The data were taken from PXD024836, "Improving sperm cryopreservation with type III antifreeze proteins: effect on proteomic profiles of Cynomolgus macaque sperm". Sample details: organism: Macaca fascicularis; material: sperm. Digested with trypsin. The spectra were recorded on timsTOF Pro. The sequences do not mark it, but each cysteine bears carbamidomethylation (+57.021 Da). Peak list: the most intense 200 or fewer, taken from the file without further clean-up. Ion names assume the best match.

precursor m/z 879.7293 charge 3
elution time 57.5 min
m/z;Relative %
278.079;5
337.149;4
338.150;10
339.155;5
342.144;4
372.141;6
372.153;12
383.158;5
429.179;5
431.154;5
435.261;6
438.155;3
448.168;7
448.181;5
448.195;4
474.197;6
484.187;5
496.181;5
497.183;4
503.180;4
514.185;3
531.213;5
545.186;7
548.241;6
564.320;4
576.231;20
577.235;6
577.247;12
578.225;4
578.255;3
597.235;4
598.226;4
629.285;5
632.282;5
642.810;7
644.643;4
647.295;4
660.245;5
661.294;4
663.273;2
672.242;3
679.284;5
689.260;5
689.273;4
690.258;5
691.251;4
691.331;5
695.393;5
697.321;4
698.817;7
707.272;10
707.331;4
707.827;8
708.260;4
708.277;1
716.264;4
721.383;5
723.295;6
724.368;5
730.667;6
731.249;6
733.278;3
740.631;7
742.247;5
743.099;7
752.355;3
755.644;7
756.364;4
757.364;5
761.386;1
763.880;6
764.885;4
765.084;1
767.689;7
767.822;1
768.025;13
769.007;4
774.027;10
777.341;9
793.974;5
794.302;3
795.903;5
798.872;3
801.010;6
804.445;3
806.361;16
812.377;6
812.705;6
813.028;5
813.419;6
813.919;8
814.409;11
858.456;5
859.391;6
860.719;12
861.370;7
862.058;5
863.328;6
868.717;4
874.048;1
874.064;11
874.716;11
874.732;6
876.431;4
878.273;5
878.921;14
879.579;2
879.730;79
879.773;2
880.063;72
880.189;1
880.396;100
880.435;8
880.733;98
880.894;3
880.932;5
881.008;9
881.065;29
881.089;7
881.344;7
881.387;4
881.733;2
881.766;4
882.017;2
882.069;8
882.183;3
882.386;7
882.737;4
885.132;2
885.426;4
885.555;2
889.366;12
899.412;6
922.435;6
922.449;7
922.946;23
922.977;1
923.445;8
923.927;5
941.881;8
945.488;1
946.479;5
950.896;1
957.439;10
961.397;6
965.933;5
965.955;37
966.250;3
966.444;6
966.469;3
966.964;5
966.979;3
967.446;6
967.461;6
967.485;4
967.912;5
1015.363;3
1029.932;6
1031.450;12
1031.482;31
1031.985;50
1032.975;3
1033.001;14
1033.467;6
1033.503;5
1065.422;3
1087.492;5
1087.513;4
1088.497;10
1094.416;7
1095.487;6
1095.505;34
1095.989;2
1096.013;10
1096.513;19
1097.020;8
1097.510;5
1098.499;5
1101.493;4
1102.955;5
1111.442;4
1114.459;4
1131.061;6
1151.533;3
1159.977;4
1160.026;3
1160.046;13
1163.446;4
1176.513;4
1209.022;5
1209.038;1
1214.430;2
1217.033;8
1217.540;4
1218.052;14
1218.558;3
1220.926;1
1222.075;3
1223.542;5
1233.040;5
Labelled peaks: y3 = 435.261, y6 = 721.383, y7 = 858.456, y8 = 945.488, y11^2+ = 642.810, y12^2+ = 707.331, y13^2+ = 763.880, y14^2+ = 813.419, y16^2+ = 922.449, y17^2+ = 965.955, y18^2+ = 1031.482, y19^2+ = 1095.505, y21^2+ = 1217.033, b4 = 448.181, b5 = 576.231, b6 = 707.272, b10 = 1111.442, y12-NH3^2+ = 698.817, y17-NH3^2+ = 957.439, b4-NH3 = 431.154, b6-H2O = 689.260, b8-H2O = 863.328, b10-NH3 = 1094.416, b22-NH3^2+ = 1223.542, a5 = 548.241, a6 = 679.284, parent-NH3^3+ = 874.064, parent^3+ = 879.730, b5 13C = 577.235, b6-H2O 13C = 690.258, y14^2+ 13C = 813.919, parent^3+ 13C = 880.063, parent^3+ 13C2 = 880.396, parent^3+ 13C3 = 880.733, y18^2+ 13C = 1031.985, y19^2+ 13C = 1096.013, y19^2+ 13C2 = 1096.513, y19^2+ 13C3 = 1097.020, y21^2+ 13C = 1217.540
Candidate: GFDQQMSSMVIEHMASHGTQFLR
Confidence: 0.90
Modifications: none
Formula: C112H173N33O35S3
Calculated mass: 2636.1934 Da
Precursor mass error: -10.4 ppm
Bond coverage: 13 of 22